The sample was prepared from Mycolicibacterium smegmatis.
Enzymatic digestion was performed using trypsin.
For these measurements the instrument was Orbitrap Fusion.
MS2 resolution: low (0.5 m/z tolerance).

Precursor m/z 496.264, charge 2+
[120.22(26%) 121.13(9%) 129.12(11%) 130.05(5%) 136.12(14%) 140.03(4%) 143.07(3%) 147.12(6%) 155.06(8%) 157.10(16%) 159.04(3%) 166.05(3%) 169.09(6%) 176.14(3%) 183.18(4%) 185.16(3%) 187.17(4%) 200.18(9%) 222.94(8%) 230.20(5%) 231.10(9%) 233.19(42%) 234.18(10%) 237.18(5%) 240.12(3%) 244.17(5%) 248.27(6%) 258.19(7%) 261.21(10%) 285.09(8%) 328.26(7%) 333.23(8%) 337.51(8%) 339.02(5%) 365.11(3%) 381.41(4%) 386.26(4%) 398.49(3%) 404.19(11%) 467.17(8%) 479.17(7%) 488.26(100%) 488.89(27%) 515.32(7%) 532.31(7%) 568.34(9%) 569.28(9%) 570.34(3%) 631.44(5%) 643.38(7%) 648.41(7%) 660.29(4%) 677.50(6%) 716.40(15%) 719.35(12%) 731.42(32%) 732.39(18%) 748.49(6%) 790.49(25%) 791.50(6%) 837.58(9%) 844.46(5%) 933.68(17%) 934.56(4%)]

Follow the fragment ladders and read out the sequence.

A precursor at m/z 496.264 with charge 2+ means a neutral mass of 990.513 Da.

Series: y; read from: C-terminus; start: water plus a proton (19.018):
y1 147.12: +128.10 = K/Q
y? 333.23: +186.11 = a gap that may be W, or A + D, or E + G, or S + V (this step gives no order)
y? 404.19: +70.96 = A
y? 532.31: +128.12 = K/Q
y? 660.29: +127.98 = K/Q
y? 731.42: +71.13 = A
y? 844.46: +113.04 = L/I
Last y ion to MH+: 147.06 = F

b series, read from the N-terminus, starting from a proton (1.007):
b2 261.21: +260.20 = a gap that may be E + M, or F + L/I, or L/I + M(+15.99), or P + Y (this step gives no order)
b? 716.40: +455.19 = a gap, not read here
Last b ion to whole peptide (MH+, less water): 257.11 = a gap that may be A + W, or C(+57.02) + P, or E + K/Q, or R + T (this step gives no order)

The complement of y 333.23 lies 57.10 from b 716.40: G
The complement of y 147.12 lies 129.01 from b 716.40: E

Spectrum assigned to FLAQQAGEK (calc. 990.513 Da). Caveat: nothing in these steps tells L from I or K from Q.

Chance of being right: 99%
Ion assignments:
* 129.12 = y1-H2O
* 147.12 = y1
* 233.19 = a2
* 261.21 = b2
* 333.23 = y3
* 386.26 = y4-H2O
* 404.19 = y4
* 515.32 = y5-NH3
* 532.31 = y5
* 631.44 = a6
* 643.38 = y6-NH3
* 660.29 = y6
* 716.40 = b7
* 731.42 = y7
* 732.39 = y7 isotope
* 844.46 = y8